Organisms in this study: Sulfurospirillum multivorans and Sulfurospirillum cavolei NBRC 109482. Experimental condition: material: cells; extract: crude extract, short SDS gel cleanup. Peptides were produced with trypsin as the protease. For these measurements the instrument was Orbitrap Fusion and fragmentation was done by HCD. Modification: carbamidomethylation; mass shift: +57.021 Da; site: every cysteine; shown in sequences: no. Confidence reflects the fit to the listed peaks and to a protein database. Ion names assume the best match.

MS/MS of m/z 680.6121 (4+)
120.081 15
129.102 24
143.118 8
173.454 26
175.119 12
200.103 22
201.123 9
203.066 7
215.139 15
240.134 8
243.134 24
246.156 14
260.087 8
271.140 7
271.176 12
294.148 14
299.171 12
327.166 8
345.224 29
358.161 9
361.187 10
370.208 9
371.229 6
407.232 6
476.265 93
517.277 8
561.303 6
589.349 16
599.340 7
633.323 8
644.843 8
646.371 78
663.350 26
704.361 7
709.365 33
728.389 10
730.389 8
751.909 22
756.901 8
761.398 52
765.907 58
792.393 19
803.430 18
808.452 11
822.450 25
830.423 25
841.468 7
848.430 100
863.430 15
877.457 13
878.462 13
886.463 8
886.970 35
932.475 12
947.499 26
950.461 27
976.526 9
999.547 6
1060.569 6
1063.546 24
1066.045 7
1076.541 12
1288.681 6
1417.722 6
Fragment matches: 175.119: y1 | 246.156: y2 | 345.224: y3 | 476.265: y4 | 589.349: y5 | 646.371: y6 | 761.398: y7 | 848.430: y8 | 947.499: y9 | 1076.541: y10 | 243.134: b2 | 371.229: b3 | 633.323: b5 | 704.361: b6 | 803.430: b7 | 932.475: b8 | 1060.569: b9 | 1288.681: b11 | 644.843: b11^2 | 1417.722: b12 | 709.365: b12^2 | 765.907: b13^2 | 822.450: b14^2 | 886.970: b15^2 | 1066.045: b19^2 | 756.901: b13-H2O^2 | 878.462: b15-NH3^2 | 215.139: a2 | 203.066: internal-SD | 260.087: internal-SDG | 358.161: internal-IDE | 120.081: imm. F
Possible peptides:
1) IEKFDAVEKIDEILEVSDGIMVAR - confident, 99%
Mods: none
Neutral mass: 2718.419 Da
Probable co-eluting peptide: AGAVAFVNFVLSAEGQAIM(ox)K/3 at m/z 680.36, with 200.103: b3 | 294.148: y2 | 299.171: b4 | 370.208: b5 | 407.232: y3 | 517.277: b6 | 663.350: y6 | 730.389: b8 | 792.393: y7 | 863.430: y8 | 877.457: b9 | 950.461: y9 | 976.526: b10 | 1063.546: y10